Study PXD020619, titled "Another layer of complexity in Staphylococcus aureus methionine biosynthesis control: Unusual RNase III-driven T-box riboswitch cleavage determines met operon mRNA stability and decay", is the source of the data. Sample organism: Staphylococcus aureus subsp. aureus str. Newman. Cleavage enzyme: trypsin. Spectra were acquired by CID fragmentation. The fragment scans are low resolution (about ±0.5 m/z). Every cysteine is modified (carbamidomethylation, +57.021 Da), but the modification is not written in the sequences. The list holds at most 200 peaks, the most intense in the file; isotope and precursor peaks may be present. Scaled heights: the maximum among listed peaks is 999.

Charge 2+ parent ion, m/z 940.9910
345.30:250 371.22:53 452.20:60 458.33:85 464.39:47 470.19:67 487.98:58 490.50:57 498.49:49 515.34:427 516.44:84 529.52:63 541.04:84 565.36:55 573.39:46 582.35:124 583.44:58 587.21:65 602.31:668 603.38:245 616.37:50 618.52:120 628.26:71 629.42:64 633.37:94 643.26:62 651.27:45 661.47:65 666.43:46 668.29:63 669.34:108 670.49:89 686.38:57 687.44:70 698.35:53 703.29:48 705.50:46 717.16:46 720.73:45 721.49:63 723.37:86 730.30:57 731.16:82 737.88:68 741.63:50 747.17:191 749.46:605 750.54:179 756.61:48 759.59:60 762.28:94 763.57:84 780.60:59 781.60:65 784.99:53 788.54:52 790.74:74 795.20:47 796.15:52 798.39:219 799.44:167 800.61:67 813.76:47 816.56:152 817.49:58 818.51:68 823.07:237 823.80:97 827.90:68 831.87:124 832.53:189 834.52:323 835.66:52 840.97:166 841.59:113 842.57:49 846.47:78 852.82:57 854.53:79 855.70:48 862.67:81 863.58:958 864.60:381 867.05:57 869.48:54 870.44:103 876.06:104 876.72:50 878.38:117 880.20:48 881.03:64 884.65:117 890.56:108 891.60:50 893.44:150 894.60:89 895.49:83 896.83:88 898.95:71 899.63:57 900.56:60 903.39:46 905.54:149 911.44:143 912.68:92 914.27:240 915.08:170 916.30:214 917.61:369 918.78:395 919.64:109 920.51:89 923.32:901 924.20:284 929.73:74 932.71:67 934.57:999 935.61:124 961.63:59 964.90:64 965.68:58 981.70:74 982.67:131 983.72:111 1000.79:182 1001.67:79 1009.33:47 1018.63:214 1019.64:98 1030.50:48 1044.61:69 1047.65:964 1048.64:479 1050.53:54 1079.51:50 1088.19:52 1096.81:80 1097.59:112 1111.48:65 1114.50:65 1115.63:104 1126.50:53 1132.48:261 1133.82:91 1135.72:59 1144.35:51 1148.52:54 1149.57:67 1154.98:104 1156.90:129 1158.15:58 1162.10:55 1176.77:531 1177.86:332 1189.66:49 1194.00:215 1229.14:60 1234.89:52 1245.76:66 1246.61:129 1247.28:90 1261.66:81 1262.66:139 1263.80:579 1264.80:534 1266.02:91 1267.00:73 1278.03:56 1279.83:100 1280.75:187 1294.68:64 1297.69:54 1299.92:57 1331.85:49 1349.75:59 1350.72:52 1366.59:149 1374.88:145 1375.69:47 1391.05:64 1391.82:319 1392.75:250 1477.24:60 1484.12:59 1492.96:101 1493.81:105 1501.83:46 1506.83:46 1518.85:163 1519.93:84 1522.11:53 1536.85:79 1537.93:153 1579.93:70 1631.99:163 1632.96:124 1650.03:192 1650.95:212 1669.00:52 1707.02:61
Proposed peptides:
  ISTSTQSEIANFSGLLGR, almost certain
PTMs: none; Elemental formula: C80H133N23O29; Monoisotopic mass: 1879.9640 Da; Precursor mass error: +1.9 ppm; Explained intensity: 48%; Bond coverage: 17 of 17; Protein: ABC transporter ATP-binding protein (NWMN_0613, A0A0H3KEV4); Location: 183-200; Precursor neutral mass: 1879.967 Da
Matched peaks:
  345.30 y3 +LGR
  458.33 y4 +L
  515.34 y5 +G
  602.31 y6 +S
  749.46 y7 +F
  863.58 y8 +N
  934.57 y9 +A
  1047.65 y10 +I
  1176.77 y11 +E
  1263.80 y12 +S
  1391.82 y13 +Q
  1492.96 y14 +T
  747.17 y14++
  1579.93 y15 +S
  840.97 y16++ +T
  884.65 y17++ +S
  618.52 b6
  705.50 b7 +S
  834.52 b8 +E
  1018.63 b10 +IA
  1132.48 b11 +N
  1366.59 b13 +FS
  1536.85 b15 +GL
  1650.03 b16 +L
  1707.02 b17 +G
  846.47 y8-NH3
  1245.76 y12-H2O
  371.22 b4-H2O
  687.44 b7-H2O
  1114.50 b11-H2O
  1115.63 b11-NH3
  1261.66 b12-H2O
  1262.66 b12-NH3
  1349.75 b13-NH3
  1518.85 b15-H2O
  1631.99 b16-H2O
  516.44 y5 isotope
  603.38 y6 isotope
  750.54 y7 isotope
  835.66 b8 isotope
  864.60 y8 isotope
  935.61 y9 isotope
  1019.64 b10 isotope
  1048.64 y10 isotope
  1177.86 y11 isotope
  1264.80 y12 isotope
  1350.72 b13-NH3 isotope
  1392.75 y13 isotope
  1493.81 y14 isotope
  1519.93 b15-H2O isotope
  1632.96 b16-H2O isotope
  1650.95 b16 isotope